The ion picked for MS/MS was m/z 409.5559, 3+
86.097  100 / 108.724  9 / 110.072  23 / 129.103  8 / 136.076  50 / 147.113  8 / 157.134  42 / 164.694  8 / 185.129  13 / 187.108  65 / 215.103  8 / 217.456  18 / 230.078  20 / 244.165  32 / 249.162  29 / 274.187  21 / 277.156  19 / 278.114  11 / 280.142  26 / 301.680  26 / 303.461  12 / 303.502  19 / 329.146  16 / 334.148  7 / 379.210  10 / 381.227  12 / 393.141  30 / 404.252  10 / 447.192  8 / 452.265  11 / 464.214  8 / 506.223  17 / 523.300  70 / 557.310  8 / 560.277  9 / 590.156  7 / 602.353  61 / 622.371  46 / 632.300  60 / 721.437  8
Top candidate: IYNDVVAAHPK - 99%
Precursor error: +0.3 ppm
From protein: Tripeptidyl-peptidase 2 (TppII, Q9V6K1)
Location: 1216-1226
Stretches of unproven order: I1-Y2, N3-D4
Peaks accounted for:
- imm. L/I, 86.097
- y5, 523.300
- int(DV-CO), 187.108
- imm. Y, 136.076
- y6, 622.371
- y2, 244.165
- int(YND), 393.141
- a2, 249.162
- int(AAH), 280.142
- imm. H, 110.072
- int(ND), 230.078
- b2, 277.156
- b4, 506.223
- int(NDV), 329.146
- y3, 381.227
- int(YN), 278.114
- y4, 452.265
- int(VAAH), 379.210
- int(DV), 215.103
- y1-H2O, 129.103
- y7, 721.437
- y1, 147.113

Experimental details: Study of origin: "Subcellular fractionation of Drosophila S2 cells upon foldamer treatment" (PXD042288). The sample derives from Drosophila melanogaster. Sample details: material: cultured cells; medium: Schneider's Drosophila medium; time: 48 h. enzyme=trypsin. These are HCD spectra acquired on Q Exactive HF.